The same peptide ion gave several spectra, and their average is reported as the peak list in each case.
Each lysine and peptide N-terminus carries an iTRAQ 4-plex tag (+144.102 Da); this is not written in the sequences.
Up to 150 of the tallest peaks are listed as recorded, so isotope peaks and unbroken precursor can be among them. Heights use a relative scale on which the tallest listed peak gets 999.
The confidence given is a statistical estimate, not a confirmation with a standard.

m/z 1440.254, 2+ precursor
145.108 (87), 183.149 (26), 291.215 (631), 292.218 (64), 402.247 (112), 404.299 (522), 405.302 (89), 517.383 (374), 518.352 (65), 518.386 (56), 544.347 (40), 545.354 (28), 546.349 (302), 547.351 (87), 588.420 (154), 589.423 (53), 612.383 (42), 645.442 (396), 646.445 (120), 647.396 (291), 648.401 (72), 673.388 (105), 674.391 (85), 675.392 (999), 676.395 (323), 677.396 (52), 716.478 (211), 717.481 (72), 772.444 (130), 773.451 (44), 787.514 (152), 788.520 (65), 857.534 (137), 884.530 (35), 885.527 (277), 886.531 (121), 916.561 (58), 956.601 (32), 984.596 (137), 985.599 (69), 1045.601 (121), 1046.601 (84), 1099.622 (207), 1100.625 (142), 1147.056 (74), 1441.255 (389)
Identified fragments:
291.215 y1 +K
404.299 y2 +L
517.383 y3 +L
588.420 y4 +A
645.442 y5 +G
716.478 y6 +A
787.514 y7 +A
916.561 y8 +E
1045.601 y9 +E
546.349 b2 +EK
675.392 b3 +E
772.444 b4 +P
885.527 b5 +I
984.596 b6 +V
1099.622 b7 +D
518.352 a2
647.396 a3
857.534 a5
956.601 a6
402.247 int. KE
612.383 int. KEPI
145.108 cleaved tag
292.218 y1 isotope
405.302 y2 isotope
518.386 y3 isotope
547.351 b2 isotope
589.423 y4 isotope
646.445 y5 isotope
648.401 a3 isotope
676.395 b3 isotope
677.396 b3 2nd isotope
717.481 y6 isotope
773.451 b4 isotope
788.520 y7 isotope
886.531 b5 isotope
985.599 b6 isotope
1046.601 y9 isotope
1100.625 b7 isotope
Best hit: EKEPIVDNTNYGADEEAAGALLK, 99%
Formula: C117[13C]9H203N30[15N]3O43
Calculated mass: 2878.4926 Da
Share of listed intensity explained: 90%
Cleavages seen: 15 of 22

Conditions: The origin of the sample is Plasmodium falciparum. Fragment ions were generated by HCD.